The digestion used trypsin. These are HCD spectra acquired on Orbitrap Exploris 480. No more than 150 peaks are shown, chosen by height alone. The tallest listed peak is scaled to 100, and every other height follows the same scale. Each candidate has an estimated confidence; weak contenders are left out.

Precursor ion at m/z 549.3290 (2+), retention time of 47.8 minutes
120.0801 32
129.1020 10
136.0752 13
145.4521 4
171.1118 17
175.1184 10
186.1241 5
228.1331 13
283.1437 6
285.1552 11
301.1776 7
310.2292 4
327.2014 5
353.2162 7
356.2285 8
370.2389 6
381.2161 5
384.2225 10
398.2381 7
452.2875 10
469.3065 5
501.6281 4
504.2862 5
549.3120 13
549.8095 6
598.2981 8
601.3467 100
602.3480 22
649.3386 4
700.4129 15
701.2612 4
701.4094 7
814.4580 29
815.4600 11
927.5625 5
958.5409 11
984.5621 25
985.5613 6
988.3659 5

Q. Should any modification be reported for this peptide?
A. No, none.

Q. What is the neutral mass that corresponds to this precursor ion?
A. A neutral mass of 1096.643 Da follows from (m/z − 1.00728) × 2.

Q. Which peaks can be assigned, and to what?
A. y1 +R at 175.1184; y5 at 601.3467; y5^2+ at 301.1776; y6 +V at 700.4129; y7 +N at 814.4580; y9 +GL at 984.5621; b2 +IG at 171.1118; b4 +LN at 398.2381; y3-NH3 at 356.2285; b4-NH3 at 381.2161; int LN at 228.1331; int GLN at 285.1552; int LNV at 327.2014; int GLNV at 384.2225; y5 M+1 at 602.3480; y7 M+1 at 815.4600; y9 M+1 at 985.5613

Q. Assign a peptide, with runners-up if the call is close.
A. IGLNVPMVVR - very strong

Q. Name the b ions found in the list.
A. b2 and b4.

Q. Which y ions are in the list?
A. y1, y5, y6, y7 and y9.

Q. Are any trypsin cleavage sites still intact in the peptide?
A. No site was missed.

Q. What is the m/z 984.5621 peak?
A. What appears at m/z 984.5621 is y9, namely the last 9 residues (GLNVPMVVR), charge 1+.